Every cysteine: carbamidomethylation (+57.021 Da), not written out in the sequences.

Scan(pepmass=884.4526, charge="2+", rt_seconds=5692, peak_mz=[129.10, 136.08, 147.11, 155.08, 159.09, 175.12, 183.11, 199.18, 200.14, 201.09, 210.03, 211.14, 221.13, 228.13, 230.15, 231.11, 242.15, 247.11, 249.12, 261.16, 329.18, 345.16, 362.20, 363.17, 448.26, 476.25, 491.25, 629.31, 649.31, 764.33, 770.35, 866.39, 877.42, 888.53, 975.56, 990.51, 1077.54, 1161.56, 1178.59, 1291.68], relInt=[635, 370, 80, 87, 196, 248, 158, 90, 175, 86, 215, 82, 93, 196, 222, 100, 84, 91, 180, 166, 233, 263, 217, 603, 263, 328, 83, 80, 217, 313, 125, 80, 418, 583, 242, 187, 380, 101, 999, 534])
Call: FTNLLTSILDSAETKN with an M+1 precursor - 0.90
Formula: C77H127N19O28; Matched intensity: 65%; From protein: Kynureninase (KYNU, Q16719); Location: 450-465; Organism: Homo sapiens; Observed mass: 1766.891 Da (M+1 peak); Residues whose order the peaks leave open: F1-T2, S11-A12, K15-N16
Explained peaks: [(200.14, "internal-NL-28"), (201.09, "internal-AE"), (221.13, "a2"), (228.13, "internal-NL"), (230.15, "internal-TK"), (231.11, "b2-18"), (249.12, "b2"), (261.16, "y2"), (329.18, "internal-TNL"), (345.16, "b3-18"), (362.20, "y3"), (363.17, "b3"), (448.26, "a4"), (476.25, "b4"), (491.25, "y4"), (649.31, "y6"), (764.33, "y7"), (877.42, "y8"), (990.51, "y9"), (1077.54, "y10"), (1161.56, "y11-17"), (1178.59, "y11"), (1291.68, "y12")]

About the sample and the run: Sample source (organism): Homo sapiens. Experimental condition: material: lung tissue; clinical group: lung adenocarcinoma tumor; method: nanoLC-MS/MS, Q Exactive Plus, data-dependent, label-free. For these spectra the fragmentation method was HCD.